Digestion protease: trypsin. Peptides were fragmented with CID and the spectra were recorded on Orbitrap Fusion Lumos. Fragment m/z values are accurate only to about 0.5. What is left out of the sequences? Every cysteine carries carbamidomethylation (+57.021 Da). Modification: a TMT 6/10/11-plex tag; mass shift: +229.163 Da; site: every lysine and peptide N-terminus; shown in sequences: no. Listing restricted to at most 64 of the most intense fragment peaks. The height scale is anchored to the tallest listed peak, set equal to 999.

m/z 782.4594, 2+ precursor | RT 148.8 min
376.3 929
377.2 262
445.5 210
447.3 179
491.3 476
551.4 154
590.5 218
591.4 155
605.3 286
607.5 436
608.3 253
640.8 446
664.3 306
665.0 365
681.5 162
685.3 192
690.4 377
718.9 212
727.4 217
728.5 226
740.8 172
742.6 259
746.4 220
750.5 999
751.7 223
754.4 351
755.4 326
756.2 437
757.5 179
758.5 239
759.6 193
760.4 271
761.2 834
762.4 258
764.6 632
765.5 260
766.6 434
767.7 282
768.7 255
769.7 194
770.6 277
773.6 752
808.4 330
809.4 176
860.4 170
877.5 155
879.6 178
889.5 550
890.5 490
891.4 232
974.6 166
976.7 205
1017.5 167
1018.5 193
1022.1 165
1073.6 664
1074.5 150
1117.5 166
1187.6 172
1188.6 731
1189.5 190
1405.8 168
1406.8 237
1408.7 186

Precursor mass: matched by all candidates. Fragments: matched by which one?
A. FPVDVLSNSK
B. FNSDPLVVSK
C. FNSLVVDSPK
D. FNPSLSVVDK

Candidate D.

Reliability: almost certain
Annotation: y1 +K (376.3) | y3 +VD (590.5) | y6 +LSV (889.5) | y6++ (445.5) | y7 +S (976.7) | y8 +P (1073.6) | y9 +N (1187.6) | b1 +F (377.2) | b7 (974.6) | b9 +VD (1188.6) | y2 or b2 (491.3) | p-H2O++ (773.6) | y8 M+1 (1074.5) | b9 M+1 (1189.5)